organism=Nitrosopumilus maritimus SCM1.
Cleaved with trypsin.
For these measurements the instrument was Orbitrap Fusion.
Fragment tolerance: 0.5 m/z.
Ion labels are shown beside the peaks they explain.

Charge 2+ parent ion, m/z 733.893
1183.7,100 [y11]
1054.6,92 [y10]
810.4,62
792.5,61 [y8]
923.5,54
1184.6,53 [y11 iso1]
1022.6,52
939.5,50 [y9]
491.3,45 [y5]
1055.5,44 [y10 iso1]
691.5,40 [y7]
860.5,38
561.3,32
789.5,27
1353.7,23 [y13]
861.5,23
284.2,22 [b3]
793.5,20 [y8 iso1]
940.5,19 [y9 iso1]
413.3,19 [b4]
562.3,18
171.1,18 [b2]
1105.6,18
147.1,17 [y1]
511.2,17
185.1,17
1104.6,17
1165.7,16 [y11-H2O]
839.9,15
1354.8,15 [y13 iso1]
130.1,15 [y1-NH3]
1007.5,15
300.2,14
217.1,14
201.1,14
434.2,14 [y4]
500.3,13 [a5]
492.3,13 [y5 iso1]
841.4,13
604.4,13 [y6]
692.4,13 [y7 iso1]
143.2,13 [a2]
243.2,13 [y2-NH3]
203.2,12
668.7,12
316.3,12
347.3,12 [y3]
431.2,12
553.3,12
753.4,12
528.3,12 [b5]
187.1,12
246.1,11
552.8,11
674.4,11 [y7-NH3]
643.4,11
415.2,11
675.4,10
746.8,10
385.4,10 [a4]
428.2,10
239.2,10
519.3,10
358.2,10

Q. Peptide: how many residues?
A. Length: 14 residues.

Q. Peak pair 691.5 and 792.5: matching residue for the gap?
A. For a gap of 101.0, the match is threonine (T), with residue mass 101.0.

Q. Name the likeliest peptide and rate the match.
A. LGIEDFTSIGSSLK 0.99

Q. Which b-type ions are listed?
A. b2, b3, b4 and b5.

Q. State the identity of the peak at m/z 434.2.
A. The ion at m/z 434.2 is y4, corresponding to the last 4 residues (SSLK), charge 1+.

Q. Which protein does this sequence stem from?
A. Inositol monophosphatase (Nmar_0024, A9A515), residues 180 to 193.